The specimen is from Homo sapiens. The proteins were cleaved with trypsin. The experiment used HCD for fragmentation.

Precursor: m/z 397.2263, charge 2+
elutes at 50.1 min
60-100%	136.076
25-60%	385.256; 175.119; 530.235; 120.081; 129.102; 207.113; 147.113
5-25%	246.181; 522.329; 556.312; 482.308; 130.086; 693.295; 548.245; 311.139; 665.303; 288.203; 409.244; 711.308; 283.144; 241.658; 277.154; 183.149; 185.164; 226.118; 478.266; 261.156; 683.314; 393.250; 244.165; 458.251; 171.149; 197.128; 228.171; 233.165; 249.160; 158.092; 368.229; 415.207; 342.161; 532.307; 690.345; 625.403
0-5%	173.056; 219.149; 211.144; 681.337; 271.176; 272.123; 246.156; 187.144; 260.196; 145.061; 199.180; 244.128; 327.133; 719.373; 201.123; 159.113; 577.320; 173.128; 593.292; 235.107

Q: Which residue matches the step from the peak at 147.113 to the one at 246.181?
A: The residue matching the gap of 99.068 is valine (V), residue mass 99.068.

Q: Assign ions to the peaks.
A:
mz,ion
147.11,y1
246.18,y2
409.24,y3
522.33,y4
173.06,b2
272.12,b3
129.10,y1-H2O
130.09,y1-NH3
228.17,y2-H2O
145.06,a2
244.13,a3
136.08,Y immonium

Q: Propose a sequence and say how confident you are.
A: DGVLYVK
Confidence: near certain
Likely interfering peptide: EFRDYPPLR/3 at m/z 398.21, with y1 175.12, y2 288.20, y3 385.26, y4 482.31, b4 548.25, b5 711.31